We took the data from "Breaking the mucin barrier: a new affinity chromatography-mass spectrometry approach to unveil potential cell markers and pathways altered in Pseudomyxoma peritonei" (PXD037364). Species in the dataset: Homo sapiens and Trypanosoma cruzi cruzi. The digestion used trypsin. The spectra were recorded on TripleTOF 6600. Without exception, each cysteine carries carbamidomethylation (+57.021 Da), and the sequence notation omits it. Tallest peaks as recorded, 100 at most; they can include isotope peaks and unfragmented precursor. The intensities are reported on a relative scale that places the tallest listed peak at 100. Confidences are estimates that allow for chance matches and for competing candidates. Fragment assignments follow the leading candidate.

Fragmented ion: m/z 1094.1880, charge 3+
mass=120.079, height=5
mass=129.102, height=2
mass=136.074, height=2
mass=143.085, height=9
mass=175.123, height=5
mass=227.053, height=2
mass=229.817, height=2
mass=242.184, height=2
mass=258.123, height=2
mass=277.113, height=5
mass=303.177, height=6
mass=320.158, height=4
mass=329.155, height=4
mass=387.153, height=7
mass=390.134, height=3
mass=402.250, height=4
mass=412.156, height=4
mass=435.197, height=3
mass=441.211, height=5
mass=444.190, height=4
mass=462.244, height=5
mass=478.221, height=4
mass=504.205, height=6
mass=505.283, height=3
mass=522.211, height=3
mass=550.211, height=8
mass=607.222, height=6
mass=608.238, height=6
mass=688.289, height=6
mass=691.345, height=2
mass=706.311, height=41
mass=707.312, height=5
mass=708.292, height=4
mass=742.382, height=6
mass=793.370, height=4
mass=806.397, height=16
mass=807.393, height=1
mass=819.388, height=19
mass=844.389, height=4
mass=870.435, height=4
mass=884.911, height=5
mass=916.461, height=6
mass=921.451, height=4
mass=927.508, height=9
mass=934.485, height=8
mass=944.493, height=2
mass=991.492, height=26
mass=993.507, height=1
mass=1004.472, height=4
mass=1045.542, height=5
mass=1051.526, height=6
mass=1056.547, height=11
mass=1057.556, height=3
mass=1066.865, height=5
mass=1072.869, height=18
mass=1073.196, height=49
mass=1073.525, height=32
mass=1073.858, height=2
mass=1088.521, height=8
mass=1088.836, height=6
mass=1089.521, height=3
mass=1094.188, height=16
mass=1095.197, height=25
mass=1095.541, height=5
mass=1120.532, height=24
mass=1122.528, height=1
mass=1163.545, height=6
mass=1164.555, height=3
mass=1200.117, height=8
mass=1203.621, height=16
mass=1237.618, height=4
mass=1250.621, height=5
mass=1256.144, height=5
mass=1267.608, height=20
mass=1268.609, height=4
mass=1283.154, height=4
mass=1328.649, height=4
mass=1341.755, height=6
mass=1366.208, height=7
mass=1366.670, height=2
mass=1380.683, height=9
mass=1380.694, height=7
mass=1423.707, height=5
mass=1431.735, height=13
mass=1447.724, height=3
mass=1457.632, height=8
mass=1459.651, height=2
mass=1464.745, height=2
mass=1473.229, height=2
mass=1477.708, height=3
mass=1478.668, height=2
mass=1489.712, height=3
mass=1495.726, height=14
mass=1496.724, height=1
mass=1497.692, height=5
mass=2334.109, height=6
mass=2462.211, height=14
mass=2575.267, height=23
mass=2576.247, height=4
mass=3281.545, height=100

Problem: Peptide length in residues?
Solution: It has 29 residues.

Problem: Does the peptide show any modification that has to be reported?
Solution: Yes, it bears oxidation on M12 and oxidation on M24.

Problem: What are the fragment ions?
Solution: 175.123 y1, 303.177 y2, 402.250 y3, 691.345 y6, 806.397 y7, 934.485 y8, 991.492 y9, 1120.532 y10, 1267.608 y11, 1380.694 y12, 1495.726 y13, 2334.109 y20, 2462.211 y21, 2575.267 y22, 1366.208 y24^2, 1447.724 y25^2, 143.085 b2, 387.153 b4, 550.211 b5, 706.311 b7, 819.388 b8, 1163.545 b11, 793.370 b14^2, 1489.712 b27^2, 916.461 y8-18, 927.508 y9-64, 1056.547 y10-64, 1203.621 y11-64, 1431.735 y13-64, 1477.708 y13-18, 1478.668 y13-17, 1328.649 y23-18^2, 688.289 b7-18, 884.911 b16-17^2, 1088.521 parent-17^3, 1094.188 parent^3, 120.079 F immonium, 136.074 Y immonium, 707.312 b7 iso1, 807.393 y7 iso1, 1057.556 y10-64 iso1, 1164.555 b11 iso1, 1268.609 y11 iso1, 1496.724 y13 iso1

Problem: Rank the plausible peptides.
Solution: AAEDYGVIKTDM[Oxidation]FQTVDLFEGKDM[Oxidation]AAVQR
Confidence in the match: very high

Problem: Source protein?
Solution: Transgelin (TAGLN, Q01995, Homo sapiens), residues 100 to 128.

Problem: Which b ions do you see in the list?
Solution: b2, b4, b5, b7, b8, b11, b14 and b27.